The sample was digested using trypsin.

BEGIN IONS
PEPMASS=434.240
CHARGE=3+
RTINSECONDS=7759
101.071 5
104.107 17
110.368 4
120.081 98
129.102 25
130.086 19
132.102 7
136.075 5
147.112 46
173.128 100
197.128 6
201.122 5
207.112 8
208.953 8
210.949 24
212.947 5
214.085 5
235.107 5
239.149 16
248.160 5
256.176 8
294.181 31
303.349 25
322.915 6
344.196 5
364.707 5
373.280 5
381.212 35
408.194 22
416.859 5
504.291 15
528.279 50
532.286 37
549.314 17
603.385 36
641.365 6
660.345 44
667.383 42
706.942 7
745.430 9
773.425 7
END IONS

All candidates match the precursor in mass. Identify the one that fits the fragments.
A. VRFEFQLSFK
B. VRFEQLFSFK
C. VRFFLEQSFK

Option B, VRFEQLFSFK.

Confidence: near certain
Peak labels:
y1+: 147.112
y2+: 294.181
y3+: 381.212
y4+: 528.279
y5+: 641.365
b2+: 256.176
b4+: 532.286
b5+: 660.345
b6+: 773.425
y1-H2O+: 129.102
y1-NH3+: 130.086
b2-NH3+: 239.149
b2-NH3++: 120.081
a4+: 504.291
a6+: 745.430
internal FS-CO: 207.112
internal FS: 235.107
Q immonium: 101.071